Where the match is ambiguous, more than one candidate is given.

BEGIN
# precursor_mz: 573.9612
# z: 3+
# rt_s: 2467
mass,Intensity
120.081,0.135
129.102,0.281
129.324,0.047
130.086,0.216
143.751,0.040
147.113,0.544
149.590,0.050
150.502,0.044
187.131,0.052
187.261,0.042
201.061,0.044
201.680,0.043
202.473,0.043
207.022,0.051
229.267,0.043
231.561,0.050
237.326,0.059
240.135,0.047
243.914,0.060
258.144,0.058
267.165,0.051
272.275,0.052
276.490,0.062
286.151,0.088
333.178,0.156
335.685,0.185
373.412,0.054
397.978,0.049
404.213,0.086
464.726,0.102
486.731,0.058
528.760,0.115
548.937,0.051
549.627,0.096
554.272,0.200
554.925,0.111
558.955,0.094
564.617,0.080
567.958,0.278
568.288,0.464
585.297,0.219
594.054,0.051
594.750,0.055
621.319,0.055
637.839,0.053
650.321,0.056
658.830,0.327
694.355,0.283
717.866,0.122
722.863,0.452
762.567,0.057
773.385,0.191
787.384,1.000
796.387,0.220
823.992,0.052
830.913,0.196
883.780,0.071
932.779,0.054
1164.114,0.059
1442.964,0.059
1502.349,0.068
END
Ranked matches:
#1 REIRDEEQLFAGEK, probability 99%
Mods: none; Calculated mass: 1718.8588 Da; Precursor error: +1.7 ppm; Share of listed intensity explained: 66%; From protein: Pre-mRNA-splicing factor ATP-dependent RNA helicase-like protein cdc28 (cdc28, Q10752); Neutral mass: 1718.862 Da; Order taken from the database: R1-E2, I3-D5
Identified fragments: immonium F at 120.081, y1-H2O at 129.102, y1-NH3 at 130.086, y1 at 147.113, y2-H2O at 258.144, b2 at 286.151, y3 at 333.178, b5(2+) at 335.685, y4 at 404.213, b7(2+) at 464.726, b8(2+) at 528.760, parent-H2O(3+) at 567.958, parent-NH3(3+) at 568.288, b9(2+) at 585.297, b10-NH3(2+) at 650.321, b10(2+) at 658.830, b11(2+) at 694.355, y12(2+) at 717.866, b12(2+) at 722.863, y13-H2O(2+) at 773.385, b13(2+) at 787.384

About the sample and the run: The sample is from Schizosaccharomyces pombe. The sample: strain: h- cwf28-TAP::KanMX4; genotype: Cwf28 C-terminally TAP-tagged; material: tandem affinity purification eluate from cells; treatment: bait: Cwf28-TAP; medium: YE + 5S, 32 °C; extract: tandem affinity purification, tryptic digest. Proteolysis was carried out with trypsin. Peptides were fragmented with HCD and the spectra were recorded on LTQ Orbitrap Elite.